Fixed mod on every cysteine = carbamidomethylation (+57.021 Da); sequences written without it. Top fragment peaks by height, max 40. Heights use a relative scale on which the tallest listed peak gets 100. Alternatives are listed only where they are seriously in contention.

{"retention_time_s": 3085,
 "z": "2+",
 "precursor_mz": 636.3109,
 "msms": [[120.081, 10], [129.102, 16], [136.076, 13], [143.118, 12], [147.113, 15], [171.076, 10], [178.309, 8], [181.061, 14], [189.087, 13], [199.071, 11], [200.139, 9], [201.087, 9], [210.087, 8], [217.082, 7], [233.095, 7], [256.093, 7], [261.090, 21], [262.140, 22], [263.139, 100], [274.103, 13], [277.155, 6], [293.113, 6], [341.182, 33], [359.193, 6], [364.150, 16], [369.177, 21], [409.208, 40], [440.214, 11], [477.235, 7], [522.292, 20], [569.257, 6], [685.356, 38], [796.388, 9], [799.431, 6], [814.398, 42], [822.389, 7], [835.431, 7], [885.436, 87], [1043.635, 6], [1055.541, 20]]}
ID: ESGLAEYLFDK 99%
Mods: none
Chemical formula: C58H86N12O20
Theoretical neutral mass: 1270.6081 Da
Cleavages seen: 9 of 10
Protein: Ferritin heavy chain (FTH1, P02794)
Taxon: Homo sapiens
Precursor neutral mass: 1270.607 Da
Cleavage: one end was not made by the enzyme
Stretches of unproven order: E1-S2
What each peak is: 147.113 -> y1 | 262.140 -> y2 | 409.208 -> y3 | 522.292 -> y4 | 685.356 -> y5 | 814.398 -> y6 | 885.436 -> y7 | 1055.541 -> y9 | 217.082 -> b2 | 274.103 -> b3 | 129.102 -> y1-H2O | 796.388 -> y6-H2O | 199.071 -> b2-H2O | 256.093 -> b3-H2O | 369.177 -> b4-H2O | 440.214 -> b5-H2O | 569.257 -> b6-H2O | 189.087 -> a2 | 201.087 -> int AE | 277.155 -> int YL | 293.113 -> int EY | 364.150 -> int AEY | 477.235 -> int LAEY | 120.081 -> imm. F | 136.076 -> imm. Y

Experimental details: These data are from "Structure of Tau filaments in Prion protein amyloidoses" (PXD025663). organism=Homo sapiens. The sample: material: frontal cortex; clinical group: Alzheimer disease; extract: sarkosyl-insoluble Tau fraction. Proteolysis: trypsin. Instrument = Orbitrap Fusion Lumos; fragmentation = HCD.